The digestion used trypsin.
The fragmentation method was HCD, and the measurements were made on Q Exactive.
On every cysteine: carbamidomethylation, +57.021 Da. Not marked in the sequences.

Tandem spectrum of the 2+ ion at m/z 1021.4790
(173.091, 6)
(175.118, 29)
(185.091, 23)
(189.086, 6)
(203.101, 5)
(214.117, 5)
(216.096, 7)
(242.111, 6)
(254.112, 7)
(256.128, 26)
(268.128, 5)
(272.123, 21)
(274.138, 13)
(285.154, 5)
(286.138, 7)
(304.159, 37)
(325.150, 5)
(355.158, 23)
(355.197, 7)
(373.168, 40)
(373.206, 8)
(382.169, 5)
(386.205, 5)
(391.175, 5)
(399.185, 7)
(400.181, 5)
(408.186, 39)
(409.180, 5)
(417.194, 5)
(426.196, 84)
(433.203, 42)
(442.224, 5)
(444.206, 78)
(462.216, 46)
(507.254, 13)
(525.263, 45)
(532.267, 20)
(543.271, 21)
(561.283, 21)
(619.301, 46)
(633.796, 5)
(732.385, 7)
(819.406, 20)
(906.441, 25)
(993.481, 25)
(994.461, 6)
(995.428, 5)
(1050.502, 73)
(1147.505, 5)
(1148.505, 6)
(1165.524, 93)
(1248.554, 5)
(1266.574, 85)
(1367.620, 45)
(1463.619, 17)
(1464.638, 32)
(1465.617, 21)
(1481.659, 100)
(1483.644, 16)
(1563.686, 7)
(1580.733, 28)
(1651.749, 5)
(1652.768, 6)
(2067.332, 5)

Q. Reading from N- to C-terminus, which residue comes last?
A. Arginine, i.e. R.

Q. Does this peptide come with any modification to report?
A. Yes. The peptide carries the following: deamidation on N10.

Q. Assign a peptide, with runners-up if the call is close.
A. STTTAVNTTN(+0.98)GSSSLSVEER
P(correct): 99%

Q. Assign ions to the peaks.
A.
175.118	y(1)+
304.159	y(2)+
433.203	y(3)+
532.267	y(4)+
619.301	y(5)+
732.385	y(6)+
819.406	y(7)+
906.441	y(8)+
993.481	y(9)+
1050.502	y(10)+
1165.524	y(11)+
1266.574	y(12)+
633.796	y(12)++
1367.620	y(13)+
1481.659	y(14)+
1580.733	y(15)+
1651.749	y(16)+
189.086	b(2)+
391.175	b(4)+
462.216	b(5)+
561.283	b(6)+
1147.505	y(11)-H2O+
1148.505	y(11)-NH3+
1248.554	y(12)-H2O+
1464.638	y(14)-NH3+
1563.686	y(15)-NH3+
272.123	b(3)-H2O+
373.168	b(4)-H2O+
444.206	b(5)-H2O+
543.271	b(6)-H2O+
173.091	int(TA)
185.091	int(TT-H2O)
203.101	int(TT)
214.117	int(VN)
216.096	int(NT)
256.128	int(TTA-H2O)
274.138	int(TTA)
285.154	int(AVN)
373.206	int(TTAV)

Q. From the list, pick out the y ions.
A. y1, y2, y3, y4, y5, y6, y7, y8, y9, y10, y11, y12, y13, y14, y15 and y16.

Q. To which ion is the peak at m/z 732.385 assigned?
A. Identity of m/z 732.385: y(6)+ - the last 6 residues (LSVEER), charge 1+.

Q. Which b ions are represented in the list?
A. b2, b4, b5 and b6.